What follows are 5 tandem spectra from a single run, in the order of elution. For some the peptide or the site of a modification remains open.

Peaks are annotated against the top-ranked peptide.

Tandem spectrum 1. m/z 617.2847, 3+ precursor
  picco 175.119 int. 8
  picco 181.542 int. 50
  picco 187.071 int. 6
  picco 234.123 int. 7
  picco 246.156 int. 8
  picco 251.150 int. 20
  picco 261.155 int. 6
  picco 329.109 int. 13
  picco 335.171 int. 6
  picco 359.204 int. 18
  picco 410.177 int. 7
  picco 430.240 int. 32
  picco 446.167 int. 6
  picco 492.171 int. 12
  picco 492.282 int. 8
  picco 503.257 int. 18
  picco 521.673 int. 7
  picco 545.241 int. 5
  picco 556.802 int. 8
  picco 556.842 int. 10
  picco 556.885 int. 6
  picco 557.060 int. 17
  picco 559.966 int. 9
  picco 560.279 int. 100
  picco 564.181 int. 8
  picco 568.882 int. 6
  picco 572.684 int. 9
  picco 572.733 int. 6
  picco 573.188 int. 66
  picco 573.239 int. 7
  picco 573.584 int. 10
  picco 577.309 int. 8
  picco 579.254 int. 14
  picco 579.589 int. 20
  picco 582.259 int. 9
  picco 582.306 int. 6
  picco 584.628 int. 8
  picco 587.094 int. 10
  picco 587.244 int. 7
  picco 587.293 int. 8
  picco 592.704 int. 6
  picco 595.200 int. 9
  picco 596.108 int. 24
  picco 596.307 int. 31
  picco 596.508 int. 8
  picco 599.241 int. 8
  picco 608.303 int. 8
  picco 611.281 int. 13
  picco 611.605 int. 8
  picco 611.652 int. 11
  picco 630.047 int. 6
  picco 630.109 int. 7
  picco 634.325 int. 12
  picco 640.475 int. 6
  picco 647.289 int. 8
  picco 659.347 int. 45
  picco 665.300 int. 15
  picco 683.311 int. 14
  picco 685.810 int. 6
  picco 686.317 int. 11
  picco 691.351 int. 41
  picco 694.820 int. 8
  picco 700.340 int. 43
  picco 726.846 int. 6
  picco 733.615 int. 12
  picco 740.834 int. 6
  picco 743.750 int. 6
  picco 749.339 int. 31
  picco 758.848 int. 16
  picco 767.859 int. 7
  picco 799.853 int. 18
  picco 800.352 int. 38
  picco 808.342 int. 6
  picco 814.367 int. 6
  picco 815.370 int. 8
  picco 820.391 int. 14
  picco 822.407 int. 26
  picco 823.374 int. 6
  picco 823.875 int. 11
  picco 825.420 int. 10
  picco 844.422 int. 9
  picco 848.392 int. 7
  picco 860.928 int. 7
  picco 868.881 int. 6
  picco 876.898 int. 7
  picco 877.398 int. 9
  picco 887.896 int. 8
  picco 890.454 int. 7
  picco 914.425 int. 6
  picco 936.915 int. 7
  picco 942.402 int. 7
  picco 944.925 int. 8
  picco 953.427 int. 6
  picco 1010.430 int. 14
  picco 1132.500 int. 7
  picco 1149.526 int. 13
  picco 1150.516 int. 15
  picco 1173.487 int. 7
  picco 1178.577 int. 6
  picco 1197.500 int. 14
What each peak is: 261.16 is y3+, 808.34 is y7+, 1197.50 is y10+, 799.85 is y14++, 579.25 is y15+++, 251.15 is b2+, 665.30 is b11++, 634.33 is b6-H2O+, 611.28 is prec-NH3+++, 579.59 is y15+++ 13C, 800.35 is y14++ 13C
Top candidate: IHSGEKPYEC[+57.0215]QVC[+57.0215]GGK with an M+1 precursor 65%; or anything else 35%

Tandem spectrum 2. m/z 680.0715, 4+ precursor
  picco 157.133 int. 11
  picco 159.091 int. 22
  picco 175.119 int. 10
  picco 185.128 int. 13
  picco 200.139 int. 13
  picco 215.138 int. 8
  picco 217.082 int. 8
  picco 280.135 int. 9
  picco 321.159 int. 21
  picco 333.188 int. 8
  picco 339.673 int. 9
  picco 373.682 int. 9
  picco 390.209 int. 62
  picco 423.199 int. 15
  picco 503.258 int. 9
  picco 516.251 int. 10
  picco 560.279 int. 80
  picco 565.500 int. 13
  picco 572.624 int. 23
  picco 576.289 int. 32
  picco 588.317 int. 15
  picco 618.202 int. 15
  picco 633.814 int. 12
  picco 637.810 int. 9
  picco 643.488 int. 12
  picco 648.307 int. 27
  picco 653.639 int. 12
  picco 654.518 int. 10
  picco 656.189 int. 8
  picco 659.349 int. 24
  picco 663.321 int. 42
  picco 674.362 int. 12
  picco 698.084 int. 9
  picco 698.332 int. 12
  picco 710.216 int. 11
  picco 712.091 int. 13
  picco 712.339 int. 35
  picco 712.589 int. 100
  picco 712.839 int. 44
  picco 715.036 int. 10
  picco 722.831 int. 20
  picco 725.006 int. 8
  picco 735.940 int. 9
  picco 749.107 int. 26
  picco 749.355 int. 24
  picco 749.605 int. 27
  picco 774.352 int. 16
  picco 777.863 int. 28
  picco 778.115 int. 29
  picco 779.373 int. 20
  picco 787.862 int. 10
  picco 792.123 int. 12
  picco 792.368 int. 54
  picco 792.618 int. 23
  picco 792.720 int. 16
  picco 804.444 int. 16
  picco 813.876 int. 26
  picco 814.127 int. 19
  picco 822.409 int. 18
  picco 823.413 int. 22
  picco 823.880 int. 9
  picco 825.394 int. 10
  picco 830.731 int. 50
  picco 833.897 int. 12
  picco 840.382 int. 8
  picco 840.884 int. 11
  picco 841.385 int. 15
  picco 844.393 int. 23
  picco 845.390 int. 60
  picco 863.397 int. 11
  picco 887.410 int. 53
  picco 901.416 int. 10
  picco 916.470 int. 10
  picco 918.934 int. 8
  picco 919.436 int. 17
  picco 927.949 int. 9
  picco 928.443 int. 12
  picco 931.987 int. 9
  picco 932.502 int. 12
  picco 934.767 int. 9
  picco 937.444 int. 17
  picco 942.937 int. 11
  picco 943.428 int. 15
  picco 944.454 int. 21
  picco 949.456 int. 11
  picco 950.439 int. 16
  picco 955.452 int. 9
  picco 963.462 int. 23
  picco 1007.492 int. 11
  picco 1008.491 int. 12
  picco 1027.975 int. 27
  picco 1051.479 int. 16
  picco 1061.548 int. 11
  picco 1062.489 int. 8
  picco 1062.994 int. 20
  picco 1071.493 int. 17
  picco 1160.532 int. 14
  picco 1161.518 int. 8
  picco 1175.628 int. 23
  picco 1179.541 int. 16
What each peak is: 175.12 is y1+, 333.19 is y3+, 390.21 is y4+, 576.29 is y5+, 663.32 is y6+, 792.37 is y7+, 863.40 is y8+, 950.44 is y9+, 1051.48 is y10+, 1179.54 is y11+, 722.83 is y14++, 779.37 is y15++, 887.41 is y17++, 774.35 is b6+, 845.39 is b7+, 423.20 is b7++, 944.45 is b8+, 516.25 is b9++, 1160.53 is b10+, 833.90 is b15++, 963.46 is b18++, 1027.98 is b19++, 1071.49 is b20++, 280.14 is y5-NH3++, 1161.52 is y11-H2O+, 825.39 is b15-NH3++, 918.93 is b17-H2O++, 1062.49 is b20-H2O++, 159.09 is W immonium, 919.44 is b17-H2O++ 13C, 1062.99 is b20-H2O++ 13C
Top candidate: N[+0.9840]NRQPYAVSELAGHQTSAESWGTGR 55%; or NN[+0.9840]RQPYAVSELAGHQTSAESWGTGR 25%; or NNRQ[+0.9840]PYAVSELAGHQTSAESWGTGR 15%
Taxon: Homo sapiens

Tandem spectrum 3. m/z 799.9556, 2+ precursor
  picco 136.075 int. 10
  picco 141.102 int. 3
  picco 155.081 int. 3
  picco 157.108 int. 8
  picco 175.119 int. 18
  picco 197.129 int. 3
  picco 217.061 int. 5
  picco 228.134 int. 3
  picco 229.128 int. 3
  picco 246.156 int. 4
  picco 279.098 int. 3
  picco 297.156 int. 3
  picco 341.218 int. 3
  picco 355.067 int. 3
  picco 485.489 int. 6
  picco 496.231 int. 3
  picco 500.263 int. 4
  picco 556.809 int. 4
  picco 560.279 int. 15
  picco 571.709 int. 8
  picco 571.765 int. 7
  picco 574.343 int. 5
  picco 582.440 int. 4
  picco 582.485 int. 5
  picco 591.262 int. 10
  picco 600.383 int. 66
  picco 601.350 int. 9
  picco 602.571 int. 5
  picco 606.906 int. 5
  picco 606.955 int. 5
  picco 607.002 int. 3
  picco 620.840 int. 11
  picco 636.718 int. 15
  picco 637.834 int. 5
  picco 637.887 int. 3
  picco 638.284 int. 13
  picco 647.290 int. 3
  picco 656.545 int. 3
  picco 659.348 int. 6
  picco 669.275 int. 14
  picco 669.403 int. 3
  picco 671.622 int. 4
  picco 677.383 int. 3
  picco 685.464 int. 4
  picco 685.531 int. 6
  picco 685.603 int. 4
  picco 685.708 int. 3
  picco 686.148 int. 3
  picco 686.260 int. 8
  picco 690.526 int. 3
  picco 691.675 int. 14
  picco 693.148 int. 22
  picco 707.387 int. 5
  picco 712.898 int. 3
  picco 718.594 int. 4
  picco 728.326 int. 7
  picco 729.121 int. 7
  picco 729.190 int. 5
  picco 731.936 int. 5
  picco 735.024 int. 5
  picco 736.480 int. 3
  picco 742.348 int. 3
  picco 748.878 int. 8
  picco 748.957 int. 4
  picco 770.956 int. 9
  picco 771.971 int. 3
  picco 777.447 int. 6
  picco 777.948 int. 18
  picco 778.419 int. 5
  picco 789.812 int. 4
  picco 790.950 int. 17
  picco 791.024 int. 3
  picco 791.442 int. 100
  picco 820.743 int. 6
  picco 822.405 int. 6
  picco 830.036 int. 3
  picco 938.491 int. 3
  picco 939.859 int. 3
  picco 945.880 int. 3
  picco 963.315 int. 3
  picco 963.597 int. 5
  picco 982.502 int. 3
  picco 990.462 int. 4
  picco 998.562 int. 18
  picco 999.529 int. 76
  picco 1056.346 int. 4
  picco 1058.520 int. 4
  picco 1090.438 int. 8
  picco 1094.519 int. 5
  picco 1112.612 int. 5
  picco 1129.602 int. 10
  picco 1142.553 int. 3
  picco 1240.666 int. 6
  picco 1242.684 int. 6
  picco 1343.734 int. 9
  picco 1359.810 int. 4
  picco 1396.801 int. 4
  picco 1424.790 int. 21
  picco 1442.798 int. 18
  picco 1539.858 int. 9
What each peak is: 175.12 is y1+, 246.16 is y2+, 600.38 is y5+, 998.56 is y8+, 1129.60 is y9+, 1242.68 is y10+, 1343.73 is y11+, 1442.80 is y12+, 601.35 is b5+, 999.53 is b8+, 500.26 is b8++, 1112.61 is b9+, 556.81 is b9++, 1240.67 is b10+, 620.84 is b10++, 677.38 is b11++, 1424.79 is b12+, 712.90 is b12++, 157.11 is y1-H2O+, 229.13 is y2-NH3+, 982.50 is b8-NH3+, 1396.80 is a12+, 790.95 is prec-H2O++, 791.44 is prec-NH3++
Top candidate: RVTIMPK[+58.0055]DIQLAR 70%; or anything else 30%

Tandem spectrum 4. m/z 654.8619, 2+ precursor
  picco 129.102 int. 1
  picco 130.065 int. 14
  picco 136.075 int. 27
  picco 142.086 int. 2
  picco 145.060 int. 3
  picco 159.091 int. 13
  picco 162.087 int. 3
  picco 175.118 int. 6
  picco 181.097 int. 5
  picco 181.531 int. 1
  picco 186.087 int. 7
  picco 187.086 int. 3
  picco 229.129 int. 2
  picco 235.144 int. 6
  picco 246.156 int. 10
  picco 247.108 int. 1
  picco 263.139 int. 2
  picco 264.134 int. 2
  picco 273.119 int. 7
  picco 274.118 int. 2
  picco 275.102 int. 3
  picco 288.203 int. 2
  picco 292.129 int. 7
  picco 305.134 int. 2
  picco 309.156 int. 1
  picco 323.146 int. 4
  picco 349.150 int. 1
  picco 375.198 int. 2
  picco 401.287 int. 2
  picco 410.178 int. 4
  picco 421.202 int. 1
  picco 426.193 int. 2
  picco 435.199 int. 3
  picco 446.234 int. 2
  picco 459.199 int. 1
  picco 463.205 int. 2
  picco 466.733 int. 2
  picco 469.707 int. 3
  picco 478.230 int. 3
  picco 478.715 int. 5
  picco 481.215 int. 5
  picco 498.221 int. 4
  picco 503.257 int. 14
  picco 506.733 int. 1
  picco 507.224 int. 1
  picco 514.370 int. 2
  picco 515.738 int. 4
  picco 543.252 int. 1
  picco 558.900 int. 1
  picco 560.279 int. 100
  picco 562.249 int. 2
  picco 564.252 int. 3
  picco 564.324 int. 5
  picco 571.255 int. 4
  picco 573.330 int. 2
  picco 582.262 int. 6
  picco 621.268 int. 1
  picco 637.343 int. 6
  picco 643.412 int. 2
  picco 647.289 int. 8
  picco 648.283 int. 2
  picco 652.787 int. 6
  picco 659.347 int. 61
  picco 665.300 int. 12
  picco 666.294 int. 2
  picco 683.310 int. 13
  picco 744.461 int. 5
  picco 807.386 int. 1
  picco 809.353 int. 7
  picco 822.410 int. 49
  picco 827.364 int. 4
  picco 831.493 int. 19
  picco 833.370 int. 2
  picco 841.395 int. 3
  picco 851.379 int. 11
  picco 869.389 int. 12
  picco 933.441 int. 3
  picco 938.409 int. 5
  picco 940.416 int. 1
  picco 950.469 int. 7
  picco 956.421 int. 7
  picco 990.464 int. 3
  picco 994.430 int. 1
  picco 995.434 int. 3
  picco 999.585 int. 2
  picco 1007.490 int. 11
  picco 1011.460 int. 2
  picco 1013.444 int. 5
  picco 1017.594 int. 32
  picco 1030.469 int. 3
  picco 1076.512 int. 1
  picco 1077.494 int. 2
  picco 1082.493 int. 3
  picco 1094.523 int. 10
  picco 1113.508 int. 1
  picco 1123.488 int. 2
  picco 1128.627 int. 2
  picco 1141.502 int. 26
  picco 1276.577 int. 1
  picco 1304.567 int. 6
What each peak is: 175.12 is y1+, 288.20 is y2+, 401.29 is y3+, 514.37 is y4+, 643.41 is y5+, 744.46 is y6+, 831.49 is y7+, 1017.59 is y8+, 573.33 is y9++, 292.13 is b2+, 478.23 is b3+, 999.59 is y8-H2O+, 1128.63 is y9-NH3+, 564.32 is y9-H2O++, 274.12 is b2-H2O+, 275.10 is b2-NH3+, 264.13 is a2+, 136.08 is Y immonium
Top candidate: YQK[+58.0055]STELLIR 75%; or anything else 25%

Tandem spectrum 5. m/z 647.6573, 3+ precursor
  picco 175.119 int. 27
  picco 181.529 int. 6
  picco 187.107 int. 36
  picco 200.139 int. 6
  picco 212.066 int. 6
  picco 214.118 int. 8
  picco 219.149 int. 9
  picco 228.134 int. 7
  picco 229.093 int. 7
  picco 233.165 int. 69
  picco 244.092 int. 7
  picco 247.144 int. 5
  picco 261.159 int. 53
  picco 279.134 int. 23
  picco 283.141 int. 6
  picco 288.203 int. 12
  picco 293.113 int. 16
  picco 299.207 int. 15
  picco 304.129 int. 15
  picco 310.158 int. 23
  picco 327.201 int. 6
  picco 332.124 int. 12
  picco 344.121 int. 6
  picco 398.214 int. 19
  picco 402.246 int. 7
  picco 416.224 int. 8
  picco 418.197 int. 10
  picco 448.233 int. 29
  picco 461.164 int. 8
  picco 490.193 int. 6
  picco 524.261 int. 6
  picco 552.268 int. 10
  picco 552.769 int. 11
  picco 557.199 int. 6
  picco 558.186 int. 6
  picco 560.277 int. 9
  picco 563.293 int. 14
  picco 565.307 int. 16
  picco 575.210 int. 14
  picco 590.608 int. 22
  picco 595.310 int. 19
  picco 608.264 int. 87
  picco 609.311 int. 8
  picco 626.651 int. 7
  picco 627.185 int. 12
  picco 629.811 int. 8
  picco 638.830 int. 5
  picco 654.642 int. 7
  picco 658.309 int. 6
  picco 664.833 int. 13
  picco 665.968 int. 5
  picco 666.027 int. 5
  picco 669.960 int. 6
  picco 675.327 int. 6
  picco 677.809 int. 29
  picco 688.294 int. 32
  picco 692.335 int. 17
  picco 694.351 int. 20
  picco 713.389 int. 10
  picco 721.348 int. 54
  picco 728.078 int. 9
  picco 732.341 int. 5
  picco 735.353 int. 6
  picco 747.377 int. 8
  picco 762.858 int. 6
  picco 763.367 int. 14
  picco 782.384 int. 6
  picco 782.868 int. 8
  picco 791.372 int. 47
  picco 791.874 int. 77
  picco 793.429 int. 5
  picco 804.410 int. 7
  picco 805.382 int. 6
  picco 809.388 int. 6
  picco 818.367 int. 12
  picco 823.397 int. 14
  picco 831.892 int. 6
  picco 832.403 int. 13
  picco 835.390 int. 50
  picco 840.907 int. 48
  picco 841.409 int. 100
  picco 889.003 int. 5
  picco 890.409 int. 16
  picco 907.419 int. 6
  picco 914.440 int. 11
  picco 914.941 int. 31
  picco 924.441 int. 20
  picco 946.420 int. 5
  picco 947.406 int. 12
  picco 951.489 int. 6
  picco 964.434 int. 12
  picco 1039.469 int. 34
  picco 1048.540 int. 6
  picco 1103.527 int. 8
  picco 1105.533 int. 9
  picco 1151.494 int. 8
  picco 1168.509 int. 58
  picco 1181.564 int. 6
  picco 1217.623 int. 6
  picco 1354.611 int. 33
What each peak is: 175.12 is y1+, 288.20 is y2+, 402.25 is y3+, 565.31 is y4+, 694.35 is y5+, 823.40 is y6+, 924.44 is y7+, 1039.47 is y8+, 1168.51 is y9+, 1354.61 is y10+, 677.81 is y10++, 762.86 is y12++, 791.37 is y13++, 840.91 is y14++, 914.44 is y15++, 261.16 is b2+, 805.38 is y6-H2O+, 907.42 is y7-NH3+, 1151.49 is y9-NH3+, 233.17 is a2+, 214.12 is internal VGG, 228.13 is internal GGI, 327.20 is internal VGGI, 791.87 is y13++ 13C
Top candidate: IFVGGIK[+58.0055]EDTEEYNLR 75%; or anything else 25%

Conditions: The sample under study is from Homo sapiens. Conditions of this sample: strain: JVM2; material: nuclear protein extract; genotype: BioID2-SOX11 fusion; treatment: doxycycline 0.1 ug/mL and biotin 50 uM; time: 24 h; extract: streptavidin pull-down of biotinylated proteins. Digested with trypsin. Fragmentation was carried out by HCD, with Orbitrap Fusion Lumos as the instrument.